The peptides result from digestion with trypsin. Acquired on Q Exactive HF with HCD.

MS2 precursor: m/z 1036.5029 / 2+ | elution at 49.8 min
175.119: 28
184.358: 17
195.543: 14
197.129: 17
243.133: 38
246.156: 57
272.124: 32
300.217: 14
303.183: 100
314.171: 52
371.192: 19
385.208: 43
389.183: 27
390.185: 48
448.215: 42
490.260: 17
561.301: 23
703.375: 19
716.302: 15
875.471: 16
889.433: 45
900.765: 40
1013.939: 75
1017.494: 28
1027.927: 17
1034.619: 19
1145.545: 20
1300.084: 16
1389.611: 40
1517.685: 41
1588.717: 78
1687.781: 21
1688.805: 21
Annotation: y1 (175.119); y2 (246.156); y4 (448.215); y5 (561.301); y7 (703.375); y9 (889.433); y10 (1017.494); y11 (1145.545); y13 (1389.611); y14 (1517.685); y15 (1588.717); y16 (1687.781); b2 (243.133); b3 (314.171); b4 (385.208); int. EAA (272.124); int. EAAV (371.192)
Possible identities: {"LEAAVAQS[+27.9949]EQQGEAALSDAR": 0.90}
Monoisotopic mass: 2070.9818 Da
Precursor mass error: +4.6 ppm
Explained intensity: 57%
Bond coverage: 14 of 19
Observed mass: 2070.991 Da
Residues the ladder does not order: L1-E2, S8-E9, G12-E13, S17-D18